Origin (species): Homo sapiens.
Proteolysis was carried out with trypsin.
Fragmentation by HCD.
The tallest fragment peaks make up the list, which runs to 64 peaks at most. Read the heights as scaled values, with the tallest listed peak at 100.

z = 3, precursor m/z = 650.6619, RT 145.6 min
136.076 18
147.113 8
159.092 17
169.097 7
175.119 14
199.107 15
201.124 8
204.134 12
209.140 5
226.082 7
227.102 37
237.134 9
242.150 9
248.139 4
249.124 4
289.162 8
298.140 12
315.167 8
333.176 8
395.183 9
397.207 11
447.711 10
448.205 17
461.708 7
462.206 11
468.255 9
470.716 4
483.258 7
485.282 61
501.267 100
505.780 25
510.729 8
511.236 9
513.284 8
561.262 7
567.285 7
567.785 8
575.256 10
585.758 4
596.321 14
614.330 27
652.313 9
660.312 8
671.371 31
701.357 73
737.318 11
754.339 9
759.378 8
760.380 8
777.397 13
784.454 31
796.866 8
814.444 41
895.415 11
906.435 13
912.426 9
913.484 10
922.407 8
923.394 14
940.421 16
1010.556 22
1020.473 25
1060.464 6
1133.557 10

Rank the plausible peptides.
QFHFHGWPEIGIPAEGK
Confidence in the match: 0.99

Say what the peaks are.
y1 at 147.113, immonium W at 159.092, internal-PA at 169.097, internal-PE-CO at 199.107, y2 at 204.134, internal-PE at 227.102, a2 at 248.139, internal-PAE at 298.140, y3-H2O at 315.167, y3 at 333.176, b3-H2O at 395.183, internal-PEIG at 397.207, b7-H2O++ at 461.708, b7-NH3++ at 462.206, b7++ at 470.716, y5-H2O at 483.258, y5 at 501.267, y10++ at 505.780, b8-NH3++ at 510.729, b9-NH3++ at 575.256, y7 at 671.371, b6-NH3 at 737.318, b6 at 754.339, y14-H2O++ at 760.380, y8 at 784.454, a7 at 912.426, b7-H2O at 922.407, b7-NH3 at 923.394, b7 at 940.421, y10 at 1010.556

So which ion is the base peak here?
The ion observed at m/z 501.267 is y5. It represents the last 5 residues (PAEGK), charge 1+.

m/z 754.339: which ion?
The m/z 754.339 peak is b6, meaning the first 6 residues (QFHFHG), charge 1+.

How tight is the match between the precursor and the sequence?
Theory gives m/z 650.6601; the error is then +2.8 ppm.